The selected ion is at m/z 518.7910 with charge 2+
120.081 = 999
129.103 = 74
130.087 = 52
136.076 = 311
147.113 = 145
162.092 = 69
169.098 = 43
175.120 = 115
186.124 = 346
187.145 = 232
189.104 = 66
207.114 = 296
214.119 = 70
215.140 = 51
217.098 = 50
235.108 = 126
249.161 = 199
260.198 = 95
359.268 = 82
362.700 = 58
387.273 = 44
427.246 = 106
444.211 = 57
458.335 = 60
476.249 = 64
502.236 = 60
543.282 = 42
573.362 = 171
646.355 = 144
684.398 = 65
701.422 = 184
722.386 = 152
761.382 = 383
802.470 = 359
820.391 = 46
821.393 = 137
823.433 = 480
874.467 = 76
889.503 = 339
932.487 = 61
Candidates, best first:
#1 FSTQDVVIK - 99%
Mods: none; Theoretical neutral mass: 1035.5601 Da; Bond coverage: 8 of 8; Source protein: Coenzyme A biosynthesis bifunctional protein CoaBC (coaBC, A0A1M6BQP6); Residues: 264-272; Residues the ladder does not order: none
Interpreted peaks: 120.08 F immonium, 802.47 y7, 889.50 y8, 207.11 a2, 701.42 y6, 573.36 y5, 147.11 y1, 235.11 b2, 260.20 y2, 359.27 y3, 129.10 y1-H2O, 684.40 y6-NH3, 458.34 y4, 444.21 int. TQDV, 130.09 y1-NH3, 217.10 b2-H2O

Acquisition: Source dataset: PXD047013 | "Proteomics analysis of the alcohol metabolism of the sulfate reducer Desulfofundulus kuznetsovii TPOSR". The biological material was derived from Desulfofundulus sp. TPOSR. Sample conditions: strain: TPOSR (DSM 110707); genome: GCF_011393055.1; material: cells; treatment: lactate (20 mM) as electron donor; time: mid-exponential phase. The sample was digested using trypsin. The measurements used Orbitrap Exploris 480 as the mass spectrometer and HCD for fragmentation.